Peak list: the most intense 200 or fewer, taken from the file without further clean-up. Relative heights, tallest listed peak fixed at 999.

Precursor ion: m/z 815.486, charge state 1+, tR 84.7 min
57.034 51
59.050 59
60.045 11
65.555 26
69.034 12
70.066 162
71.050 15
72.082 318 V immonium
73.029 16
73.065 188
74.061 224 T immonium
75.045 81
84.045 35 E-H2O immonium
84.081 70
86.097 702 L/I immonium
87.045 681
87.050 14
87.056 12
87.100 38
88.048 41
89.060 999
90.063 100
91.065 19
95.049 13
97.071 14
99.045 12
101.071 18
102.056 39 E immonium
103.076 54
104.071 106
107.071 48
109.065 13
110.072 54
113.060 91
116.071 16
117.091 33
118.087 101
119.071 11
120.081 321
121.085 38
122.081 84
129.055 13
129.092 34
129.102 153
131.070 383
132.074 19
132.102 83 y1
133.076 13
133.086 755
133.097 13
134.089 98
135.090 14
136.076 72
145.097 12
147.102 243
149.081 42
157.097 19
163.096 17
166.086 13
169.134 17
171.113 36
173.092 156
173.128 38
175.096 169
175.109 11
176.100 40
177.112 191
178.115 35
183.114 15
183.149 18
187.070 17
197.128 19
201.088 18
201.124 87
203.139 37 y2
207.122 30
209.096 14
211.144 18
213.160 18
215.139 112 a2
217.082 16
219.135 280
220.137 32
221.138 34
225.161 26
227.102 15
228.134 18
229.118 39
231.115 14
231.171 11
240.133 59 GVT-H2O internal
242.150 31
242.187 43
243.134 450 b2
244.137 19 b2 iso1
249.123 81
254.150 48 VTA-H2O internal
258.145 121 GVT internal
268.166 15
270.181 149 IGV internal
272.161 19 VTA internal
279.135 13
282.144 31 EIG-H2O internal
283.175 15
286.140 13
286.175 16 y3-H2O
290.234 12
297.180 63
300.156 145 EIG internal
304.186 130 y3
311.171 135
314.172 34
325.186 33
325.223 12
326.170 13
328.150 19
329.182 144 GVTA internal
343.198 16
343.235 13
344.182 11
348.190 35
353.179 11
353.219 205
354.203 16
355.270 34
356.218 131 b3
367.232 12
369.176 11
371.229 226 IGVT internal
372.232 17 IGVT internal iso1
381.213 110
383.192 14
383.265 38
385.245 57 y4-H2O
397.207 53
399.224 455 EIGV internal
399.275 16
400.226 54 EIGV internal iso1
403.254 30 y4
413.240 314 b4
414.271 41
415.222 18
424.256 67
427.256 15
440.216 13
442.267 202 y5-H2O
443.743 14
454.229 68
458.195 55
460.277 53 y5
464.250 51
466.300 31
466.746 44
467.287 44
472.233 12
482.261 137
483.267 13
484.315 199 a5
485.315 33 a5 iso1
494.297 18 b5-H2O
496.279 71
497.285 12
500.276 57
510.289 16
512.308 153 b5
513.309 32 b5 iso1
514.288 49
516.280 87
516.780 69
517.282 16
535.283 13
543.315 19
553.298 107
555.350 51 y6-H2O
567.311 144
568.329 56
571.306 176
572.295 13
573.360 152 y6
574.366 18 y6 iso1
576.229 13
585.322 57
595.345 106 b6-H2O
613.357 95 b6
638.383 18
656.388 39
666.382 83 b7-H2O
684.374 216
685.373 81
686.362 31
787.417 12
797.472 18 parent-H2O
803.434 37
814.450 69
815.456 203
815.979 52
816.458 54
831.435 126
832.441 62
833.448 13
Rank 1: IEIGVTAL (0.99)
Modified residues: none
Theoretical neutral mass: 814.4800 Da
Protein match: Neuralized-like protein 4 (NEURL4, Q96JN8)
Organism: Homo sapiens
Observed mass: 814.479 Da

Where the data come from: The sample was sourced from Homo sapiens. Recorded for this sample: strain: HMy2.C1R transfected with HLA-B*40:02; material: B lymphoblastoid cells; extract: HLA class I-bound peptides (W6/32 immunoaffinity, acid elution). No protease was used to prepare these peptides. How were the spectra acquired? On Q Exactive, using HCD.